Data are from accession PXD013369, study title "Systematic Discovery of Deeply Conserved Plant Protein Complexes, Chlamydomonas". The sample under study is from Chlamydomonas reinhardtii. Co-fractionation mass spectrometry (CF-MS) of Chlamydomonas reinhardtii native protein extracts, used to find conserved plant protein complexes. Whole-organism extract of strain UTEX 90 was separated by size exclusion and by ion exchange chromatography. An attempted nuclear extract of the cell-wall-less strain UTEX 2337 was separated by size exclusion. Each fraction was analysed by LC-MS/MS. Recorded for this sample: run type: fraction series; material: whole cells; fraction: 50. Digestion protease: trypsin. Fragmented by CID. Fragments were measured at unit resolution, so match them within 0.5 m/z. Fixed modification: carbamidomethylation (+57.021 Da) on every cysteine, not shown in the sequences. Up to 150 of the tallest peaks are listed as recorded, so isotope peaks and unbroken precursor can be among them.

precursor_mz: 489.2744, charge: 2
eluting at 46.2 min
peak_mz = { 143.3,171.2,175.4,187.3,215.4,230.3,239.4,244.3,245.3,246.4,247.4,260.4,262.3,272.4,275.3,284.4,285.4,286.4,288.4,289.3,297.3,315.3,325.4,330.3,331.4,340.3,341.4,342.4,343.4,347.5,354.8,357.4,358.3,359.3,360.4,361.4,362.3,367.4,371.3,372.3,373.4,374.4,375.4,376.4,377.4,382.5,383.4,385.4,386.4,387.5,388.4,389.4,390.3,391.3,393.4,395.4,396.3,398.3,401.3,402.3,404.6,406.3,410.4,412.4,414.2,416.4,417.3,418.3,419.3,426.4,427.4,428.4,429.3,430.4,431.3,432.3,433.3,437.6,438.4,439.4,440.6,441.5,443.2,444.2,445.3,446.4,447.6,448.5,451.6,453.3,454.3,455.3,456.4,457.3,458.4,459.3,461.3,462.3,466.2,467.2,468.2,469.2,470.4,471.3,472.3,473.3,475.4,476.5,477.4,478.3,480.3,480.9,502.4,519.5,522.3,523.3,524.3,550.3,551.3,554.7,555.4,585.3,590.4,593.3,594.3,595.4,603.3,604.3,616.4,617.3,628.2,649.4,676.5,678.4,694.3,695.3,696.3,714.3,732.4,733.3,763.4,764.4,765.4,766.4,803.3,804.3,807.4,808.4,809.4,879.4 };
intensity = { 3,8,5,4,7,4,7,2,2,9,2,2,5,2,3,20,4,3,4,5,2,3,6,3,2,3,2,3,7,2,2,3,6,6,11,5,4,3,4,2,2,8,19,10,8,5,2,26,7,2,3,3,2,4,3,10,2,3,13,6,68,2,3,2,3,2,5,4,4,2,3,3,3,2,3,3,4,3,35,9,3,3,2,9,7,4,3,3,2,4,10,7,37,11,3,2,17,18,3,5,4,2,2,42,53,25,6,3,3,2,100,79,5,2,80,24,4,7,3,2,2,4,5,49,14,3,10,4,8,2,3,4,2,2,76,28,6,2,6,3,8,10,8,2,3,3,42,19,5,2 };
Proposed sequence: GILTAFEAR
Conf.: 0.99
Mods: none
Molecular formula: C44H72N12O13
Calculated mass: 976.5342 Da
Error: +0.1 ppm
Bonds covered: 6 of 8
Protein: SET domain-containing protein (CHLRE_06g283200v5, A0A2K3DPS8)
Location: 276-284
Species: Chlamydomonas reinhardtii
Residues the ladder does not order: G1-I2, A8-R9
Fragment ions: {"480.3": "precursor-H2O++", "522.3": "y4", "694.3": "y6", "404.6": "y7++", "593.3": "y5", "807.4": "y7", "456.4": "b5", "695.3": "y6 isotope", "385.4": "b4", "523.3": "y4 isotope", "284.4": "b3", "808.4": "y7 isotope", "375.4": "y3", "594.3": "y5 isotope", "457.3": "b5 isotope", "395.4": "y7-H2O++", "603.3": "b6", "246.4": "y2", "171.2": "b2", "386.4": "b4 isotope", "732.4": "b7", "604.3": "b6 isotope", "733.3": "b7 isotope"}